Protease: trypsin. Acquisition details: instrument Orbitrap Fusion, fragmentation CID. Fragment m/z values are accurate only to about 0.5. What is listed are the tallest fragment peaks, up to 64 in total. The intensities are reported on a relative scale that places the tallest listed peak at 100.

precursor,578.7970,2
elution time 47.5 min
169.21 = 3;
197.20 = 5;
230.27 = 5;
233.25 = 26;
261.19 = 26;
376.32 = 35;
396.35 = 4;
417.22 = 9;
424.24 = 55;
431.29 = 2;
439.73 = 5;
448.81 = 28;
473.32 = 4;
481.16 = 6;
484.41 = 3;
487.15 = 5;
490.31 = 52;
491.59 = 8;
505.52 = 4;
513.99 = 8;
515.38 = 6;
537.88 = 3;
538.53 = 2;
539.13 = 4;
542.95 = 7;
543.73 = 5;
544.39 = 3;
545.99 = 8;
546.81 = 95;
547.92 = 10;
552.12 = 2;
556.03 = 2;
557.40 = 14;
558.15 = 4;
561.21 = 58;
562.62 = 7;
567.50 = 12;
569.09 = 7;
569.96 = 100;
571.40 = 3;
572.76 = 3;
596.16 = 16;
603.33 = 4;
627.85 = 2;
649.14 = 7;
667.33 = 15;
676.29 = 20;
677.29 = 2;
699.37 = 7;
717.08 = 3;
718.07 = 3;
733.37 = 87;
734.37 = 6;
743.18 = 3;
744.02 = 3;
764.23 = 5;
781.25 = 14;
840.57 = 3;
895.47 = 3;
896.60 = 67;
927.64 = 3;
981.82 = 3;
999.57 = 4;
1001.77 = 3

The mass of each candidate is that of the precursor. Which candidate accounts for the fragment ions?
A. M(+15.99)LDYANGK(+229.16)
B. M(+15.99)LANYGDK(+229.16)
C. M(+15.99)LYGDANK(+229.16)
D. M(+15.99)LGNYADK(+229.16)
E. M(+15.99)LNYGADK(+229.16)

C

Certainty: 99%
Assigned peaks: 233.25 = a2, 261.19 = b2, 376.32 = y1, 424.24 = b3, 448.81 = y6++, 473.32 = y2-NH3, 481.16 = b4, 490.31 = y2, 544.39 = y3-NH3, 561.21 = y3, 569.96 = p-H2O++, 596.16 = b5, 649.14 = b6-H2O, 667.33 = b6, 676.29 = y4, 677.29 = y4 iso1, 733.37 = y5, 734.37 = y5 iso1, 764.23 = b7-NH3, 781.25 = b7, 896.60 = y6